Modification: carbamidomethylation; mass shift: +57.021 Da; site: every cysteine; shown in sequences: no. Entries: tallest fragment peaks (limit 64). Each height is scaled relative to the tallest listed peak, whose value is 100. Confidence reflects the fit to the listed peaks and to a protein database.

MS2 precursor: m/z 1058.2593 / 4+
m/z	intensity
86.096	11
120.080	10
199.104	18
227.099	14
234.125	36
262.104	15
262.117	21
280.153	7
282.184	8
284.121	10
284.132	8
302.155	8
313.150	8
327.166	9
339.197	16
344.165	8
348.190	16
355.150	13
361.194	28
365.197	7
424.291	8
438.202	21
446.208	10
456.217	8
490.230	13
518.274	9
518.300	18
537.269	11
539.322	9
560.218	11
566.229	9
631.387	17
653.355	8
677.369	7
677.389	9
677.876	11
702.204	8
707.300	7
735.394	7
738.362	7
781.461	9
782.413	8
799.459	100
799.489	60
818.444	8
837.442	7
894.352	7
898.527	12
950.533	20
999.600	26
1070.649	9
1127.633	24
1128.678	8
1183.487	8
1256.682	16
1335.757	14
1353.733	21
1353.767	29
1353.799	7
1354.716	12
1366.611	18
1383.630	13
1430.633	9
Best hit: NFVENFCAITGQSLNHVLCNQDSDLPEGATVPALGLSNK (90%)
Modifications: only the fixed ones
Formula: C181H285N51O62S2
Error: -1.8 ppm
Bond coverage: 11 of 38
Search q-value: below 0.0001
Precursor neutral mass: 4229.008 Da
Order taken from the database: N1-F2, V3-E4, N5-L25, G28-A29, P32-A33, G35-L36, S37-K39
Peak labels:
799.46	y8
234.13	a2
999.60	y10
1127.63	y12
262.12	b2
1353.73	y14
518.30	y5
631.39	y6
348.19	y3
1256.68	y13
490.23	b4
898.53	y9
86.10	Imm-L/I
677.88	y14 2+ isotope
120.08	Imm-F
446.21	internal CAIT
284.12	internal PEG
781.46	y8-H2O
1430.63	b25-NH3 2+
782.41	y16-H2O 2+
344.17	b3-NH3
677.37	y14 2+
894.35	b7-NH3

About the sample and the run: Species: Homo sapiens. Sample details: material: induced pluripotent stem cells; strain: 32R1-P32. Proteins were digested with trypsin. Which instrument? TripleTOF 5600.